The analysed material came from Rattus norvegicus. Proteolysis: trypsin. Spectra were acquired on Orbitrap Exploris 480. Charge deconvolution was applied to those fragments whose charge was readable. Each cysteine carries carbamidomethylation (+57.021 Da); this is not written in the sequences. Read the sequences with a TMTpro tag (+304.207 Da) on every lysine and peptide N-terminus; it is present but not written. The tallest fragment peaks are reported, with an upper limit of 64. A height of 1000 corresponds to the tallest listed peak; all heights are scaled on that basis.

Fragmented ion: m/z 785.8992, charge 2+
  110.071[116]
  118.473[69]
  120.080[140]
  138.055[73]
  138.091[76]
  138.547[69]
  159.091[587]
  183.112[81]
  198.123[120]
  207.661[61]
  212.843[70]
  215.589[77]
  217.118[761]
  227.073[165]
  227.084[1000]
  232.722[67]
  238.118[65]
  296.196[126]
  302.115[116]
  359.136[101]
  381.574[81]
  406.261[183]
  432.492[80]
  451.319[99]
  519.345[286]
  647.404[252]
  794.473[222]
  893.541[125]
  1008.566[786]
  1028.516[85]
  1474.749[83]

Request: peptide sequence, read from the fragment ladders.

The precursor m/z of 785.8992 at charge 2+ translates to a neutral mass of 1569.784 Da.

Starting from a proton (1.007), the b series reads from the N-terminus:
b1 406.261: +405.254 = T with the terminal +304.21
b2 519.345: +113.084 = L/I
b3 647.404: +128.059 = Q
b4 794.473: +147.069 = F
b5 893.541: +99.068 = V
b6 1008.566: +115.025 = D
The gap from the last b ion to the whole peptide (MH+, less water) is 544.21, which corresponds to an unresolved gap

Together the steps give TLQFVD<gap 544.21>, with each open stretch written as its mass. I and L are not distinguished.

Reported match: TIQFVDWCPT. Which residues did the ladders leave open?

- WC[+57.0215]PT: calculated 544.210, observed 544.21
Peptide mass: 1569.782 Da (calculated).

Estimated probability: 99%
Fragment matches: 120.08 [immonium F], 159.09 [immonium W], 217.12 [y2], 302.12 [int DW], 359.14 [y3-H2O], 406.26 [b1], 519.35 [b2], 647.40 [b3], 794.47 [b4], 893.54 [b5], 1008.57 [b6]